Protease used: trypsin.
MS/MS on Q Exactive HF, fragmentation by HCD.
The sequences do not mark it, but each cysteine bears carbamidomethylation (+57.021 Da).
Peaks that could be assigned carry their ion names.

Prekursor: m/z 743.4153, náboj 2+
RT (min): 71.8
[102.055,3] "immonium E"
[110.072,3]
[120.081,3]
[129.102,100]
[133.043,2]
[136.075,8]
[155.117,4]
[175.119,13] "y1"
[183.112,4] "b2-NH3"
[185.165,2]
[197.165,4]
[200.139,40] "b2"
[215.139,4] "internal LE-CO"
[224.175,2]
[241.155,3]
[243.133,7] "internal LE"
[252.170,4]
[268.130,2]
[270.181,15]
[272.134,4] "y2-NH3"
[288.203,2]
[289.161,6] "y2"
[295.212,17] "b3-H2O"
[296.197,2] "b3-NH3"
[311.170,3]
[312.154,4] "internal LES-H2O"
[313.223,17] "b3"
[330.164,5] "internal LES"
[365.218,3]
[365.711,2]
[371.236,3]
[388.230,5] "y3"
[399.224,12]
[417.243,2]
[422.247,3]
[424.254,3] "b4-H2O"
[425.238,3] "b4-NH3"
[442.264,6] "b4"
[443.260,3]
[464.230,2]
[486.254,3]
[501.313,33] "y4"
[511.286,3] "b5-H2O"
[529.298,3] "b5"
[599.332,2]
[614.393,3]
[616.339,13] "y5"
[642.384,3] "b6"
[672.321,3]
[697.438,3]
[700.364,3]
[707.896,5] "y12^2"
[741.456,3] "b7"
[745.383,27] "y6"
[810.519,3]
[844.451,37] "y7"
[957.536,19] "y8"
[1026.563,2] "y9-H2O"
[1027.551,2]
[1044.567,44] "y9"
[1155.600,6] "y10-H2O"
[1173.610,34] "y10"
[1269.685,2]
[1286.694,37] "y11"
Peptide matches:
#1 AKLESLVEDLVNR	99%
Mods: none
Calculated monoisotopic mass: 1484.8199 Da
Matched intensity: 66%
Backbone bonds with an ion: 12 of 12
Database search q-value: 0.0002
Precursor neutral mass: 1484.816 Da
Residues the ladder does not order: none